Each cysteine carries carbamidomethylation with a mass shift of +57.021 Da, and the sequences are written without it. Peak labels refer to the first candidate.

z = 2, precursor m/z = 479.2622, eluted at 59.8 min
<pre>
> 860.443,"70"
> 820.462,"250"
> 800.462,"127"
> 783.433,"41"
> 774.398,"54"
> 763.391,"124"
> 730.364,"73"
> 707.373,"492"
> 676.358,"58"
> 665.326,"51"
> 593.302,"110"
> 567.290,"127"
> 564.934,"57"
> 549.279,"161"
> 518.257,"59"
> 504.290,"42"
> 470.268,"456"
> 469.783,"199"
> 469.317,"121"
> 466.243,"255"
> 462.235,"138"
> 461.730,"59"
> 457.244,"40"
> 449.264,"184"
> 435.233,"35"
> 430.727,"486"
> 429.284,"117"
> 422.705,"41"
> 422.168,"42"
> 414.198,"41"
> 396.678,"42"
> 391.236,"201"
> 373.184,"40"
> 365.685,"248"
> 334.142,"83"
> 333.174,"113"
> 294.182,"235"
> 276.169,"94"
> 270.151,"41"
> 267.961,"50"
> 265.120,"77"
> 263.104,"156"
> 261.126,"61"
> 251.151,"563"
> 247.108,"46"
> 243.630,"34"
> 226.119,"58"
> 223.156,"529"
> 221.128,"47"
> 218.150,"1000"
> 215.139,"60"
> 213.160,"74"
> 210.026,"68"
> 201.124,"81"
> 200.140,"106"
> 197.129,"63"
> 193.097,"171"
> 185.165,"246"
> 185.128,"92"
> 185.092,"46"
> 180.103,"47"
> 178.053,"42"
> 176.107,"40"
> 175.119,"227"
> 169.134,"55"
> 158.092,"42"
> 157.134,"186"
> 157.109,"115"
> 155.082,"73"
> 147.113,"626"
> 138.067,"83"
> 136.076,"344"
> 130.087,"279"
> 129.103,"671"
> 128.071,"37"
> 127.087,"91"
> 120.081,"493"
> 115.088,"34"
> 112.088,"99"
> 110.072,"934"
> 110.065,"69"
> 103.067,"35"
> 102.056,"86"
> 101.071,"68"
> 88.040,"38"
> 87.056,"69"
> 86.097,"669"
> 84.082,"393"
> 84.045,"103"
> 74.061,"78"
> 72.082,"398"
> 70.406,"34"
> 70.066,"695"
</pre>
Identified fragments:
y_1: 147.113
y_2: 294.182
y_3: 391.236
y_6: 707.373
y_7: 820.462
b_2: 251.151
b_5: 567.290
y_1-H2O: 129.103
y_1-NH3: 130.087
y_2-H2O: 276.169
b_5-H2O: 549.279
a_2: 223.156
internal TQSP: 414.198
Imm-P: 70.066
Imm-T: 74.061
Imm-Q-NH3: 84.045
Imm-K-NH3: 84.082
Imm-L/I: 86.097
Imm-Q: 101.071
Imm-H: 110.072
Imm-F: 120.081
Suggested sequence: HLTQSPFK (almost certain)
Modifications: none
Error: +2.0 ppm
Intensity explained: 48%
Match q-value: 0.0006
Protein: Ribosome biogenesis protein ERB1 (ERB1, Q04660)
Protein's organism: Saccharomyces cerevisiae
Observed mass: 956.510 Da
Order taken from the database: T3-S5

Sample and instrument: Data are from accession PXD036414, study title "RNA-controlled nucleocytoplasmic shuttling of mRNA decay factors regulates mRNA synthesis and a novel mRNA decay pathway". Species sampled: Saccharomyces cerevisiae. Sample conditions: treatment: anti-FLAG pull-down (bait Xrn1-FLAG); extract: SDS-PAGE in-gel tryptic digest. The digestion used trypsin. Recorded with HCD fragmentation (instrument: Q Exactive).